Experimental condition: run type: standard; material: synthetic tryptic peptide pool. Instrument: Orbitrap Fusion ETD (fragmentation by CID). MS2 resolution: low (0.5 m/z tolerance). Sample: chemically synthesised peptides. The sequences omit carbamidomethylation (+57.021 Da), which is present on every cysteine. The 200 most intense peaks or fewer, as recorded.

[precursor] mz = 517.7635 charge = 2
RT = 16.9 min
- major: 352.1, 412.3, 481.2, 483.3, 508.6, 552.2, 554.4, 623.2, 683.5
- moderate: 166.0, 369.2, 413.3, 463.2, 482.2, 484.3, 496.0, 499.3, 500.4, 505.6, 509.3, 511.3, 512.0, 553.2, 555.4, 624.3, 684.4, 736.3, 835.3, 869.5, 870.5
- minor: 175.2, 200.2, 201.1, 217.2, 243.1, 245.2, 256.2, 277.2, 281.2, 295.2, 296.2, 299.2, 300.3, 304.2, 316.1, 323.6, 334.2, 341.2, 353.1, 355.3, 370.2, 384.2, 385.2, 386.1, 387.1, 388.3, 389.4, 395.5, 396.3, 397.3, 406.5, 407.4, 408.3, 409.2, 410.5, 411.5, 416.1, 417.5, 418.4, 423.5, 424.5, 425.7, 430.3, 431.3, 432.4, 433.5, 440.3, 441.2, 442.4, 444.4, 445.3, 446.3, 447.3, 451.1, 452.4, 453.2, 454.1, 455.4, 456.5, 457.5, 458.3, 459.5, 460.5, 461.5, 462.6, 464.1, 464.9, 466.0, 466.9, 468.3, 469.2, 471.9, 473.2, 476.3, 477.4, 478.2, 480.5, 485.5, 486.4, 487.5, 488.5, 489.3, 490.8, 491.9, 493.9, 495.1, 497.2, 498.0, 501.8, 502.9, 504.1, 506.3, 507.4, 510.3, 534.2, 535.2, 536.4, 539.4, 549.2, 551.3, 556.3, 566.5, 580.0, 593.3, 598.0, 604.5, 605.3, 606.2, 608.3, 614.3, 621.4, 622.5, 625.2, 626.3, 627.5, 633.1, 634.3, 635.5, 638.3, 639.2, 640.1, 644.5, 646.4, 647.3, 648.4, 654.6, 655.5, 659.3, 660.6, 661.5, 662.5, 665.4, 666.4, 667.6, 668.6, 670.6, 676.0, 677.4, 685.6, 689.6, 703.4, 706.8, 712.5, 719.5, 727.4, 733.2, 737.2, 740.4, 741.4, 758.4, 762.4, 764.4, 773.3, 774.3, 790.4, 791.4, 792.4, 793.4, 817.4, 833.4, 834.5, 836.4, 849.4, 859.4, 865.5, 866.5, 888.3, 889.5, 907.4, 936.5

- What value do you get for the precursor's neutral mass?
  1033.512 Da, found by subtracting 1.00728 from the m/z and multiplying the difference by 2.

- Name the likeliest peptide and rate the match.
  * AKVIAAEGEM[+15.9949] 98%

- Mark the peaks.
  166.0 y1; 352.1 y3; 481.2 y4; 552.2 y5; 623.2 y6; 736.3 y7; 835.3 y8; 200.2 b2; 299.2 b3; 412.3 b4; 483.3 b5; 554.4 b6; 683.5 b7; 740.4 b8; 869.5 b9; 334.2 y3-H2O; 463.2 y4-H2O; 534.2 y5-H2O; 605.3 y6-H2O; 665.4 b7-H2O; 508.6 parent-H2O++; 353.1 y3 13C; 413.3 b4 13C; 482.2 y4 13C; 484.3 b5 13C; 535.2 y5-H2O 13C; 553.2 y5 13C; 555.4 b6 13C; 624.3 y6 13C; 684.4 b7 13C; 737.2 y7 13C; 836.4 y8 13C; 870.5 b9 13C